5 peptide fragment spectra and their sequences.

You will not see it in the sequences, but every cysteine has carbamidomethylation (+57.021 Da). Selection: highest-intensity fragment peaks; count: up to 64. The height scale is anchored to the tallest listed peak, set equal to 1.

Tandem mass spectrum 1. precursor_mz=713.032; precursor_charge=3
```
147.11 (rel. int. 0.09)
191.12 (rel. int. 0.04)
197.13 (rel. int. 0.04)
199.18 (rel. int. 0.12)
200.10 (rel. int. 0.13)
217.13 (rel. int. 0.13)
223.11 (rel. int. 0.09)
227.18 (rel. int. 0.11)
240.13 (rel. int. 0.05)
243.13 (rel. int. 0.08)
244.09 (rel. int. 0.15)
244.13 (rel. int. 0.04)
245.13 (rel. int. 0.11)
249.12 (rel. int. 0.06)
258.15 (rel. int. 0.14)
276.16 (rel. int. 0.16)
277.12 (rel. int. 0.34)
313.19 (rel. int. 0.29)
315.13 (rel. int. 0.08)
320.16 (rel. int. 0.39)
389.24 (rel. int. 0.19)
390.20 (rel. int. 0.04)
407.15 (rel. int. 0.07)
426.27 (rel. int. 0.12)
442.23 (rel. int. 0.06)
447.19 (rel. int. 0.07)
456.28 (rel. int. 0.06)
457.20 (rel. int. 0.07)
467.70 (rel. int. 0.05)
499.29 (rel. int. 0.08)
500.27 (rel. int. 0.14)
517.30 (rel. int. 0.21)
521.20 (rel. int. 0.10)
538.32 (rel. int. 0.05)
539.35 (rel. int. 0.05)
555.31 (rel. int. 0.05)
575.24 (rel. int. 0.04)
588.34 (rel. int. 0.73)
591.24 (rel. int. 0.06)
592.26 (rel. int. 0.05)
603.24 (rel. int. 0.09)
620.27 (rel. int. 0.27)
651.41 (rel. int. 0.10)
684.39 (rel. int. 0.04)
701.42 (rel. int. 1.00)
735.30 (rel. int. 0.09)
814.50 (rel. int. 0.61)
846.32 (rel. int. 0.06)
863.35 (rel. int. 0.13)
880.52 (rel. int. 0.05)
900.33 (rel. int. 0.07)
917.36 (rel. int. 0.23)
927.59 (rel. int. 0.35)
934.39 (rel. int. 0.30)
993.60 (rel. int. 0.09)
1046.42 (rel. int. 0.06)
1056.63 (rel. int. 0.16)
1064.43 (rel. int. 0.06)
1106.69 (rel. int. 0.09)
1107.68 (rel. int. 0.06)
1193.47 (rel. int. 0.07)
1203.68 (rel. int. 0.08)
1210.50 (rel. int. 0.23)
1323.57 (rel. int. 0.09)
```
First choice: YNENVDQAFELLIAQIEK
Assignment confidence: 99%
Cleavages seen: 15 of 17
Peaks accounted for:
y(1): 147.11
internal-LL-28: 199.18
internal-QA: 200.10
internal-LL: 227.18
internal-EL: 243.13
internal-NE: 244.09
internal-FE-28: 249.12
y(2)-18: 258.15
y(2): 276.16
internal-FE: 277.12
internal-IAQ: 313.19
internal-DQA: 315.13
y(3): 389.24
internal-FEL: 390.20
b(3): 407.15
internal-LIAQ: 426.27
internal-AQIE: 442.23
internal-NENV: 457.20
y(4)-18: 499.29
y(4)-17: 500.27
y(4): 517.30
b(4): 521.20
y(5): 588.34
b(5)-17: 603.24
b(5): 620.27
y(6)-17: 684.39
y(6): 701.42
b(6): 735.30
y(7): 814.50
b(7)-17: 846.32
b(7): 863.35
b(8)-17: 917.36
y(8): 927.59
b(8): 934.39
y(9): 1056.63
b(9)-17: 1064.43
b(10)-17: 1193.47
b(10): 1210.50
b(11): 1323.57

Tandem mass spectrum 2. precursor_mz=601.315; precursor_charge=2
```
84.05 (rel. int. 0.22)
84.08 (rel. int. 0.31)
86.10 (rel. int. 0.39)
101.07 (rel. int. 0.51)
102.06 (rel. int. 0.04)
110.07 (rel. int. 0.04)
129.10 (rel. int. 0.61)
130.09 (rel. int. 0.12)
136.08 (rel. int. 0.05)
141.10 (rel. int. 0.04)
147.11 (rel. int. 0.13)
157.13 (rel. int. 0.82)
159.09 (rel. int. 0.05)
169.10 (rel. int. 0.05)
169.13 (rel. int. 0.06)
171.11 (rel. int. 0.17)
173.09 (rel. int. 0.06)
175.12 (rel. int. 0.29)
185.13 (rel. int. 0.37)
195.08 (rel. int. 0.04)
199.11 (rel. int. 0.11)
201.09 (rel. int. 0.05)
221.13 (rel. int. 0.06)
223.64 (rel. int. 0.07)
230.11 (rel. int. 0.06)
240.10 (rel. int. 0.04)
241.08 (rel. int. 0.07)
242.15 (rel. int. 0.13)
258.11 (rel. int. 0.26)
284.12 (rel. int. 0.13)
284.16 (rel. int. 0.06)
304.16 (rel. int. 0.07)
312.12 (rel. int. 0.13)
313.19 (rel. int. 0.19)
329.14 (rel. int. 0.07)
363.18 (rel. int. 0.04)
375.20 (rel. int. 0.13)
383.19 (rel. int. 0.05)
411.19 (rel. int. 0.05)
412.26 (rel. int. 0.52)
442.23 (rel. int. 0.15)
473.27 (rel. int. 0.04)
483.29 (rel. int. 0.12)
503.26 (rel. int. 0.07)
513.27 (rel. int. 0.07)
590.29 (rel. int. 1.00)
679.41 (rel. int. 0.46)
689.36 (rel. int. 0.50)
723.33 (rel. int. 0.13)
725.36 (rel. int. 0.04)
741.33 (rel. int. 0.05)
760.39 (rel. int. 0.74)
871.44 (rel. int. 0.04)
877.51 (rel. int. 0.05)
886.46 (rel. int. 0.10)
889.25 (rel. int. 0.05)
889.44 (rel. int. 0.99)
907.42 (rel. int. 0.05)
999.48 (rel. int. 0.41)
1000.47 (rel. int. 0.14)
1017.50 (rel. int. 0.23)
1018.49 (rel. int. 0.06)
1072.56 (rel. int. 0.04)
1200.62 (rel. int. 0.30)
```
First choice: ALQEAVSQAER
Assignment confidence: 99%
Cleavages seen: 9 of 10
Peaks accounted for:
Imm-E-18: 84.05
Imm-L/I: 86.10
Imm-Q: 101.07
Imm-E: 102.06
a(2): 157.13
internal-AV: 171.11
internal-EA-28: 173.09
y(1): 175.12
b(2): 185.13
internal-EA: 201.09
internal-QE-28: 230.11
internal-QE-18: 240.10
internal-LQ: 242.15
internal-QE: 258.11
y(2): 304.16
b(3): 313.19
internal-QEA: 329.14
y(3): 375.20
b(4): 442.23
y(4): 503.26
b(5): 513.27
y(5): 590.29
y(6): 689.36
y(7): 760.39
y(8): 889.44
y(9)-18: 999.48
y(9)-17: 1000.47
y(9): 1017.50

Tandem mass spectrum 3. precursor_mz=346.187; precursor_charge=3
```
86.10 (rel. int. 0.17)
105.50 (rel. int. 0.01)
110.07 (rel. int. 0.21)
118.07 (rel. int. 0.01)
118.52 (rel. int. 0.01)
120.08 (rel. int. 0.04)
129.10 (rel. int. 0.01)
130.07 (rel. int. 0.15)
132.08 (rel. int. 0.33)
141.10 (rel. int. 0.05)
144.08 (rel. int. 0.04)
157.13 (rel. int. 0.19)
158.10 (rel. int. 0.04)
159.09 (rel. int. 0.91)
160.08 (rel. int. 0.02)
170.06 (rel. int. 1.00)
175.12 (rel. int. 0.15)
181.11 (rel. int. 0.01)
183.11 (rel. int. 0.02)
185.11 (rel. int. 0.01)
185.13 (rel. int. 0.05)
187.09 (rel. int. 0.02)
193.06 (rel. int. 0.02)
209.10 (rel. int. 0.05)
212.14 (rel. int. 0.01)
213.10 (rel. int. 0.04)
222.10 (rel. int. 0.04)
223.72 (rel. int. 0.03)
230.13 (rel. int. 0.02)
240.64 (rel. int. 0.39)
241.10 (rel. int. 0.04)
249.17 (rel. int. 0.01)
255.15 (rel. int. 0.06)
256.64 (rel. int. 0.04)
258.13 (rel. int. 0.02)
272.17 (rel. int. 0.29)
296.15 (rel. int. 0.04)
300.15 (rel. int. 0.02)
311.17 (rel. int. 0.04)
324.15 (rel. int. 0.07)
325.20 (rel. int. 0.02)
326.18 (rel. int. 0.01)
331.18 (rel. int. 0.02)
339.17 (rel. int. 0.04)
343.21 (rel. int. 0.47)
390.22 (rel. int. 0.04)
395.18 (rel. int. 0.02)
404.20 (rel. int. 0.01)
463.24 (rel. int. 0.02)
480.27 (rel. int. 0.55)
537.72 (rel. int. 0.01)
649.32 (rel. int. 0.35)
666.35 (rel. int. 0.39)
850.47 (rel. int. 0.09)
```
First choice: WALWHAPR
Assignment confidence: 99%
Cleavages seen: 7 of 7
Peaks accounted for:
Imm-L/I: 86.10
Imm-H: 110.07
internal-AL-28: 157.13
Imm-W: 159.09
y(1): 175.12
internal-HA-28: 181.11
internal-AL: 185.13
internal-HA: 209.10
a(2): 230.13
y(4)(2+): 240.64
y(2)-17: 255.15
b(2): 258.13
y(2): 272.17
internal-WH-28: 296.15
internal-WH: 324.15
y(3)-17: 326.18
y(3): 343.21
y(6)(2+): 390.22
internal-WHA: 395.18
y(4)-17: 463.24
y(4): 480.27
y(5)-17: 649.32
y(5): 666.35
y(7): 850.47

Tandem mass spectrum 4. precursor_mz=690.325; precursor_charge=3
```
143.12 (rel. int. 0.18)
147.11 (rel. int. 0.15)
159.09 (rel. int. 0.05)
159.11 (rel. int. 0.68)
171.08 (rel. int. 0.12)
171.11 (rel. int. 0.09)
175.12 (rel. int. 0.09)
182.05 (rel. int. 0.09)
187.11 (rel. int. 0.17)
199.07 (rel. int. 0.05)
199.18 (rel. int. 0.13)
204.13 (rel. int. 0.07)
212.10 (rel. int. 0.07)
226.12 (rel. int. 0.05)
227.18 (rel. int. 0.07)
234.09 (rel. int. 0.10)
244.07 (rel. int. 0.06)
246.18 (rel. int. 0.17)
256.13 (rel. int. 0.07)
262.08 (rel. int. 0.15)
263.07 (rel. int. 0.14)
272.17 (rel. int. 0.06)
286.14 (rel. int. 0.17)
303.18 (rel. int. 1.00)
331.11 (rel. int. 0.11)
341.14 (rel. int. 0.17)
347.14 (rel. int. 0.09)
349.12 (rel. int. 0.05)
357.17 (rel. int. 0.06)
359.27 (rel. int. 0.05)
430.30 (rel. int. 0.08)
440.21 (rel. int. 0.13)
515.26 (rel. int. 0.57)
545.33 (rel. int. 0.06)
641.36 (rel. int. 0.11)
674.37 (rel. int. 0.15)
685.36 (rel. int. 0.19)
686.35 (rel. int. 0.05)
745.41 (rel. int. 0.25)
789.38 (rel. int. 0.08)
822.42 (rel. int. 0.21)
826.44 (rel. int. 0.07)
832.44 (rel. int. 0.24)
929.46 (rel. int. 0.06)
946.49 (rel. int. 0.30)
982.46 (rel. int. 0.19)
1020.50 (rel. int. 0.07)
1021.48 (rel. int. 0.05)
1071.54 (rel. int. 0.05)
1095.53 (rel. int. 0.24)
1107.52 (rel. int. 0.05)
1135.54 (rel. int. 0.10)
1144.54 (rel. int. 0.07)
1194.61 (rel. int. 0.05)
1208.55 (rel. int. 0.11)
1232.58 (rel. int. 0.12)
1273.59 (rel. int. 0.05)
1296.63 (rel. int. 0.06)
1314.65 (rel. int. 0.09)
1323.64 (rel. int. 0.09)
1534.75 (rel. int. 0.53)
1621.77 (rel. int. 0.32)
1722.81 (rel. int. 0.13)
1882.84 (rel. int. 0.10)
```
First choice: SVCTSPNEVICHGIPDQR
Assignment confidence: 99%
Cleavages seen: 13 of 17
Peaks accounted for:
internal-GI-28: 143.12
a(2): 159.11
internal-GI: 171.11
y(1): 175.12
b(2): 187.11
internal-PN: 212.10
internal-CT-28: 234.09
internal-CT: 262.08
internal-TSP: 286.14
y(2): 303.18
internal-CTS-18: 331.11
internal-PNE: 341.14
b(3): 347.14
internal-CTS: 349.12
internal-PNEV: 440.21
y(4): 515.26
y(6): 685.36
y(7): 822.42
y(8): 982.46
y(9): 1095.53
y(10): 1194.61
y(11): 1323.64
y(13): 1534.75
y(14): 1621.77
y(15): 1722.81
y(16): 1882.84

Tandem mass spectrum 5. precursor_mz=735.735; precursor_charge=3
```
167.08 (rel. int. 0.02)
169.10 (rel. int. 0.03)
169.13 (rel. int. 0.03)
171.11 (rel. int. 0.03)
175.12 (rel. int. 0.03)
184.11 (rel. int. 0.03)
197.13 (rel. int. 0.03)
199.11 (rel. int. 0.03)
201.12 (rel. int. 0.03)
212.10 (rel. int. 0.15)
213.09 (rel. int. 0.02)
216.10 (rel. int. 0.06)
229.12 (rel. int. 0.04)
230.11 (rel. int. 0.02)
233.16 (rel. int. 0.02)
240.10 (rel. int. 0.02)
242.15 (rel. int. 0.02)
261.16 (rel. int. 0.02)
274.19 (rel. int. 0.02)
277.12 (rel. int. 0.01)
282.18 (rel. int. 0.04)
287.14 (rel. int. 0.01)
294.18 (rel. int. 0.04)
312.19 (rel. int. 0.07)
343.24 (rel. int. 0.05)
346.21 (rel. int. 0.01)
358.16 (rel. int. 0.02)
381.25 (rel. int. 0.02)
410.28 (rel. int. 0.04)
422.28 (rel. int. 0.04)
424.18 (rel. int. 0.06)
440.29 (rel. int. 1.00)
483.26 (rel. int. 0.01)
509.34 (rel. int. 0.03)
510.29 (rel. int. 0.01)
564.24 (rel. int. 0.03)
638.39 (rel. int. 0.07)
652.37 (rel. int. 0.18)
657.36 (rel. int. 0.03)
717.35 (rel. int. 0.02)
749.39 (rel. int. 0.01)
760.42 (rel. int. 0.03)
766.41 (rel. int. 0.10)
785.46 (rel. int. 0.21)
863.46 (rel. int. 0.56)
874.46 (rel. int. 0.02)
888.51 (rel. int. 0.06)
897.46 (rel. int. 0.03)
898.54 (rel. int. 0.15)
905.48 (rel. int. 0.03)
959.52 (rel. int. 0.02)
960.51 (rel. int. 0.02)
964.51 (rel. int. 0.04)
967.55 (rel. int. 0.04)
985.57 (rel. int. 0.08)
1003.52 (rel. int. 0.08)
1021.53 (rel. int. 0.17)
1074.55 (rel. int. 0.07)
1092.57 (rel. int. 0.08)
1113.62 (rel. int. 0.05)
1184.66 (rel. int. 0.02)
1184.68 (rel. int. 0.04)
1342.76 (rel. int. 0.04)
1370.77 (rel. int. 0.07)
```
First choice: KPAIVEFLSQAGTPNPDPPVK
Assignment confidence: 99%
Cleavages seen: 14 of 20
Peaks accounted for:
internal-PA: 169.10
internal-TP-28: 171.11
internal-PN-28: 184.11
b(4)-17(2+): 197.13
internal-TP: 199.11
internal-LS: 201.12
internal-PN: 212.10
internal-PD: 213.09
internal-SQ: 216.10
internal-VE: 229.12
internal-AGT: 230.11
internal-FL-28: 233.16
internal-FL: 261.16
internal-EF: 277.12
internal-PAI: 282.18
internal-SQA: 287.14
internal-PPV: 294.18
y(3): 343.24
internal-PAIV: 381.25
b(4): 410.28
y(4)-18: 422.28
internal-PNPD: 424.18
y(4): 440.29
b(5): 509.34
b(6): 638.39
y(6): 652.37
internal-PAIVEF: 657.36
y(7)-17: 749.39
y(7): 766.41
b(7): 785.46
y(8): 863.46
b(17)-18(2+): 874.46
b(8): 898.54
y(9): 964.51
b(9)-18: 967.55
b(9): 985.57
y(10)-18: 1003.52
y(10): 1021.53
y(11)-18: 1074.55
y(11): 1092.57
b(10): 1113.62
b(11): 1184.66

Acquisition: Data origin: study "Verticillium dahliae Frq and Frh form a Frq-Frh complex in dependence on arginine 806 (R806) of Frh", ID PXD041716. Derived from Verticillium dahliae JR2. Mycelia grown 2 days in simulated xylem medium in light; GFP-trap pull-down; chloroform-methanol extraction; trypsin digestion with RapiGest; StageTip cleanup; LC-MS/MS on Q Exactive HF (HCD); MaxQuant/Perseus label-free analysis. The proteins were cleaved with trypsin. Acquired on Q Exactive HF. Peaks come from MaxQuant's processed lists, in which most multiply charged fragments are given as 1+.